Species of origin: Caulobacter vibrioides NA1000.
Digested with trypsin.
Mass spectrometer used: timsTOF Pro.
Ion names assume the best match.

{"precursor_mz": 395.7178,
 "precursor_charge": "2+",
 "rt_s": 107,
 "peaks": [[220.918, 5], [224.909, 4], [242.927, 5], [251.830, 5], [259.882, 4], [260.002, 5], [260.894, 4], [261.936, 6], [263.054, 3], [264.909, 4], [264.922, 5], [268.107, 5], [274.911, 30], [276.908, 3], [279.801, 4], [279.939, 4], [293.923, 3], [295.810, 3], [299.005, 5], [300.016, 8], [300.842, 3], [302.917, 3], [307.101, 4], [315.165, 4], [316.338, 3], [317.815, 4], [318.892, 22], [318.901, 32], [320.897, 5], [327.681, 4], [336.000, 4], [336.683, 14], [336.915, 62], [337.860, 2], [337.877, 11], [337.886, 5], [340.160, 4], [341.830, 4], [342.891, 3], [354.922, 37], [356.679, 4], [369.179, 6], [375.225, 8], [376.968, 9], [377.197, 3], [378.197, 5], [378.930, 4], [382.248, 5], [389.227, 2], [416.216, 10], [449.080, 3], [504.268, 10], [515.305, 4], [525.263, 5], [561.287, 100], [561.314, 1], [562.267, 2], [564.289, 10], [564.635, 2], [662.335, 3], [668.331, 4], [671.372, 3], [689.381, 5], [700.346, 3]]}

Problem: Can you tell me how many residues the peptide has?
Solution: Its length is 7 residues.

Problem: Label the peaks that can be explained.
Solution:
375.23	y3
504.27	y4
561.29	y5
689.38	y6
416.22	b4
671.37	y6-H2O
336.68	y6-NH3²⁺
315.17	internal-KGE

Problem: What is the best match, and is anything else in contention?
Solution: TKGEIDK [fairly high, 95%]

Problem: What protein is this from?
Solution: Ubiquinol-cytochrome c reductase iron-sulfur subunit (CCNA_00505, A0A0H3C5K1), residues 87 to 93.

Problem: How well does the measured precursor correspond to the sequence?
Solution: theoretical_mz=395.7189; error=-2.8 ppm.

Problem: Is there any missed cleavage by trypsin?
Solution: missed=1; after K2.